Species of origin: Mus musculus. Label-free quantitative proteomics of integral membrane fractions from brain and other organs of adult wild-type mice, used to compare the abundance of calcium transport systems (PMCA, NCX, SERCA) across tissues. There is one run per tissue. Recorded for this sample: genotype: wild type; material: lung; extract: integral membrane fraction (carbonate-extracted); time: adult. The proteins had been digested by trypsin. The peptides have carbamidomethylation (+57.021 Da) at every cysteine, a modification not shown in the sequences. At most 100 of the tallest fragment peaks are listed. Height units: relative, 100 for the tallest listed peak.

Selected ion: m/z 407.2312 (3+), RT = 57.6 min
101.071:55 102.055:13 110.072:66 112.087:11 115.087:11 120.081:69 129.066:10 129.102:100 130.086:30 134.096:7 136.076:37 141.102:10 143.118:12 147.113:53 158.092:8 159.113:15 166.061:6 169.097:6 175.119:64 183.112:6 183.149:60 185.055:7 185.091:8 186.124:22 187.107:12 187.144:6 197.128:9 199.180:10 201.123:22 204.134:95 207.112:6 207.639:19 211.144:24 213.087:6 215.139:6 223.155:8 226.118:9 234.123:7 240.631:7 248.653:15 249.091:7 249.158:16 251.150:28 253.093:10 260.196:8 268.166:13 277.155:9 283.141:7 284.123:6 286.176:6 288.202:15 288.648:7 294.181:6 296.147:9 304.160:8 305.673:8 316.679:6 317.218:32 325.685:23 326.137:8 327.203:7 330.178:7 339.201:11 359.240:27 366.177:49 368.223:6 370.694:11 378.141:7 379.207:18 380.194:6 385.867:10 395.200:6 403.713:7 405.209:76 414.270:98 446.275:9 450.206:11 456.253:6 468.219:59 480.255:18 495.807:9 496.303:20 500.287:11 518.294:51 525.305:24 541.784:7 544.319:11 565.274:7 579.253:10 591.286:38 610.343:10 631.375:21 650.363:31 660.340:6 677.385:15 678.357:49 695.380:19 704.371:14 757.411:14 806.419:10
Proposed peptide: DNVRPLQ[Ammonia-loss]PLGK
Confidence in the match: toss-up, 45%
Also possible: DN[Ammonia-loss]VRPLQPLGK - long shot, 30%
The peaks do not settle the modification site.
Assignments (best match):
| m/z | ion |
|---|---|
| 147.113 | y1+ |
| 204.134 | y2+ |
| 317.218 | y3+ |
| 159.113 | y3++ |
| 414.270 | y4+ |
| 207.639 | y4++ |
| 525.305 | y5+ |
| 368.223 | y7++ |
| 446.275 | y8++ |
| 495.807 | y9++ |
| 695.380 | b6+ |
| 806.419 | b7+ |
| 403.713 | b7++ |
| 129.102 | y1-H2O+ |
| 130.086 | y1-NH3+ |
| 186.124 | y2-H2O+ |
| 187.107 | y2-NH3+ |
| 544.319 | y10-NH3++ |
| 468.219 | b4-NH3+ |
| 234.123 | b4-H2O++ |
| 565.274 | b5-NH3+ |
| 283.141 | b5-NH3++ |
| 678.357 | b6-NH3+ |
| 395.200 | b7-NH3++ |
| 610.343 | precursor++ |
| 268.166 | internal PLG |
| 112.087 | immonium R-NH3 |